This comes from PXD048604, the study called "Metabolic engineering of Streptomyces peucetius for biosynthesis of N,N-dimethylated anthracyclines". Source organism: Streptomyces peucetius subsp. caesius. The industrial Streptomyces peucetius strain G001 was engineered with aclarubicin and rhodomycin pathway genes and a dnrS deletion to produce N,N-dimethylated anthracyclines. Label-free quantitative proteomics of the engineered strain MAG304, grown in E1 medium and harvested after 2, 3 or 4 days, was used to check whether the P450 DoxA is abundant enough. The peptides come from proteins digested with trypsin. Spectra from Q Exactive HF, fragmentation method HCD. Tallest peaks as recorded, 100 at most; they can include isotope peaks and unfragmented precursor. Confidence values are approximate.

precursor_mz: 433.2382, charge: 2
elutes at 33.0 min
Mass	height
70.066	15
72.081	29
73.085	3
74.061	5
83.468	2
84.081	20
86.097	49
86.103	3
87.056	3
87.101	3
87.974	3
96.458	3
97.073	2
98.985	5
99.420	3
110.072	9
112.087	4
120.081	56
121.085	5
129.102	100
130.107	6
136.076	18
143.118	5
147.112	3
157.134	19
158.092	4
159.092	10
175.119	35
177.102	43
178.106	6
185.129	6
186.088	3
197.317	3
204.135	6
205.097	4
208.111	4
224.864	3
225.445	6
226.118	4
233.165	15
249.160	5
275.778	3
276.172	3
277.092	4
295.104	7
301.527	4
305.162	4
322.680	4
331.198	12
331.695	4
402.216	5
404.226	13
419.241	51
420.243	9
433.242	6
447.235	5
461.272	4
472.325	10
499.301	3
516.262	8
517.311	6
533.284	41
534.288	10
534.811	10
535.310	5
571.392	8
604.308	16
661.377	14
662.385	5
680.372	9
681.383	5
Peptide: GFKNPFR
P(correct): 95%
Calculated monoisotopic mass: 864.4606 Da; Mass error: +1.4 ppm; Cleavages seen: 4 of 6; Observed mass: 864.462 Da; Residues whose order the peaks leave open: G1-F2, P5-F6
Peak annotations: 70.07 = Imm-P, 84.08 = Imm-K-17, 87.06 = Imm-N, 112.09 = Imm-R-17, 120.08 = Imm-F, 121.09 = Imm-F iso1, 158.09 = y1-17, 175.12 = y1, 177.10 = a2, 178.11 = a2 iso1, 205.10 = b2, 305.16 = y2-17, 322.68 = y5-17^2, 402.22 = y3-17, 419.24 = y3, 420.24 = y3 iso1, 447.24 = b4, 516.26 = y4-17, 533.28 = y4, 534.29 = y4 iso1, 661.38 = y5, 662.39 = y5 iso1